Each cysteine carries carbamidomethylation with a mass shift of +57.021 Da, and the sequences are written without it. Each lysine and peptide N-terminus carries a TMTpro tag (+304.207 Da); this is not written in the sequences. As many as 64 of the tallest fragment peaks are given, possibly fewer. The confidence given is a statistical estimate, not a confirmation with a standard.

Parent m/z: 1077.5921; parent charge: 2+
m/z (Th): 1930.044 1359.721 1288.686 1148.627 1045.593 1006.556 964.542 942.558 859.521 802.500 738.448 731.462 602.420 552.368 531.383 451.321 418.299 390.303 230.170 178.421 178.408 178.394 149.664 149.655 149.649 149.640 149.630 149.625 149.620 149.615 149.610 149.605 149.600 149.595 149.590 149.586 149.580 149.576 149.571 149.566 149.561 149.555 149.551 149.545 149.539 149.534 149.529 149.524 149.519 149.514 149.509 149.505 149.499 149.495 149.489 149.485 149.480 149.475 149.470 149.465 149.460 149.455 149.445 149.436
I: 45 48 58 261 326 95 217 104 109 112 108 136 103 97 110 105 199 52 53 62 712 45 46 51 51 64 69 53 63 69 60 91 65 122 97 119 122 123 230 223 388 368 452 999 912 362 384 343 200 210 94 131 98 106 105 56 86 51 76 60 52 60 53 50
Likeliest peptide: LLAEAGM[Oxidation]PSPEWTK [99%]
Mods: oxidation on M7
Theoretical neutral mass: 2153.1688 Da
Precursor mass error: +0.4 ppm
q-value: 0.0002
Protein: Pseudouridylate synthase TRUB1 (TRUB1, Q8WWH5)
Neutral mass: 2153.170 Da
Annotated peaks:
a1: 390.30
b1: 418.30
y1: 451.32
b2: 531.38
y2: 552.37
b3: 602.42
b4: 731.46
y3: 738.45
b5: 802.50
b6: 859.52
b7-CH4SO: 942.56
y5: 964.54
b7: 1006.56
precursor-CH4SO 2+: 1045.59
y7: 1148.63
y9-CH4SO: 1288.69
y10-CH4SO: 1359.72

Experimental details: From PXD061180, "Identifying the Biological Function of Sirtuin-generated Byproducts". Species of origin: Homo sapiens. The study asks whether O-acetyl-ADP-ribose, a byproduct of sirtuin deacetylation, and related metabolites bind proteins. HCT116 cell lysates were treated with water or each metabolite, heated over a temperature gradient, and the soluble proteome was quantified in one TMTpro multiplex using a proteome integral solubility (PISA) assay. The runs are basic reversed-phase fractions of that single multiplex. Recorded for this sample: strain: HCT116; material: cell lysate; extract: soluble fraction after 48-58 °C heat gradient; multiplexed treatments: water control, O-acetyl-ADP-ribose, ADP-ribose, nicotinamide, NAD, AMP (1 mM each). Proteins were cut into peptides with trypsin. MS instrument: Orbitrap Fusion Lumos | fragmentation: HCD.